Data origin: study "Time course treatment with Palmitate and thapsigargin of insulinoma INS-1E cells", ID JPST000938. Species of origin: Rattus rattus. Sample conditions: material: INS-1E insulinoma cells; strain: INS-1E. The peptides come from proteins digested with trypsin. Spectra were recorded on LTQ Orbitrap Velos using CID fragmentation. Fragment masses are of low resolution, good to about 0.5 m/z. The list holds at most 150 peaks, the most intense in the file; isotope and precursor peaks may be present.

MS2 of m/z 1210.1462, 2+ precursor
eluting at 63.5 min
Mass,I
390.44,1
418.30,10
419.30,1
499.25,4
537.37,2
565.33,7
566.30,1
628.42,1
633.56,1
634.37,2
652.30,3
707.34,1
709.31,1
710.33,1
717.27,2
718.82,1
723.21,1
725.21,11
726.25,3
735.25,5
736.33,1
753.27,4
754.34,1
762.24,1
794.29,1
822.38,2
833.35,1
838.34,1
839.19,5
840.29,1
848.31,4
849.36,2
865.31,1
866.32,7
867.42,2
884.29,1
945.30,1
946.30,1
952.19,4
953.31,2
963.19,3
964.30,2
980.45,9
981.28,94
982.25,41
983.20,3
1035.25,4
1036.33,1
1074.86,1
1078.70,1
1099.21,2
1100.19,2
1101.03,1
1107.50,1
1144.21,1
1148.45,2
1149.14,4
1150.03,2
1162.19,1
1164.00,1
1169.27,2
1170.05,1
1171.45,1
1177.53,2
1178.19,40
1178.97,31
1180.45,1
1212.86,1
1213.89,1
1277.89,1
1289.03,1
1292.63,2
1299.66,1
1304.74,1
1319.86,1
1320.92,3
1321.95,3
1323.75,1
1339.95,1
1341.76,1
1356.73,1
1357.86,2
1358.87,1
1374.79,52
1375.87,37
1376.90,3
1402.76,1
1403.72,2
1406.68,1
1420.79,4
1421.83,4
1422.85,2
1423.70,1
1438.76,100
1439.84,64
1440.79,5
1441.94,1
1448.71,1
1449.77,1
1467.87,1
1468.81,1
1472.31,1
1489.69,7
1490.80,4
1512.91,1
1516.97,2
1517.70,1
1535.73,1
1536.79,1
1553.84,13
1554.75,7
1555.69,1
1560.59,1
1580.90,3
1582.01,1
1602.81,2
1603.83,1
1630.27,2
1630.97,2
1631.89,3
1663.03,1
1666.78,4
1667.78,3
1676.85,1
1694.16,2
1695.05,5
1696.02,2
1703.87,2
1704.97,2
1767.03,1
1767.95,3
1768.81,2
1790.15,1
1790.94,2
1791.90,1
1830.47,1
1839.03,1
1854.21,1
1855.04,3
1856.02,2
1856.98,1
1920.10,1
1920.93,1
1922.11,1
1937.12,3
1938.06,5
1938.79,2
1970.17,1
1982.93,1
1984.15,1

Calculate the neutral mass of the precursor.
2418.278 Da, from (m/z − 1.00728) × 2.

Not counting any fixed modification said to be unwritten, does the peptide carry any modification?
Reportable modification: yes; an iTRAQ 8-plex tag on the N-terminus and oxidation on M10.

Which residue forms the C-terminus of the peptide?
Arginine (R)

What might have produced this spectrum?
(+304.21)-LFSTLDPELM(+15.99)LNPENLPR
Certainty: 0.99

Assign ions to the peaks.
418.30 is b1, 419.30 is b1 13C, 499.25 is y4, 537.37 is a2, 565.33 is b2, 566.30 is b2 13C, 652.30 is b3, 725.21 is y6, 726.25 is y6 13C, 735.25 is b4-H2O, 736.33 is b4-H2O 13C, 753.27 is b4, 754.34 is b4 13C, 839.19 is y7, 840.29 is y7 13C, 848.31 is b5-H2O, 849.36 is b5-H2O 13C, 866.32 is b5, 867.42 is b5 13C, 981.28 is b6, 982.25 is b6 13C, 1420.79 is y12-H2O, 1438.76 is y12, 1439.84 is y12 13C, 1553.84 is y13, 1554.75 is y13 13C, 1580.90 is b11, 1582.01 is b11 13C, 1695.05 is b12, 1696.02 is b12 13C, 1767.95 is y15, 1768.81 is y15 13C

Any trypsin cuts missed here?
No, none.

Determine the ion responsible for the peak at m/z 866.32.
The ion observed at m/z 866.32 is b5. It represents the first 5 residues (LFSTL), charge 1+.

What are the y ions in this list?
y4, y6, y7, y12, y13 and y15.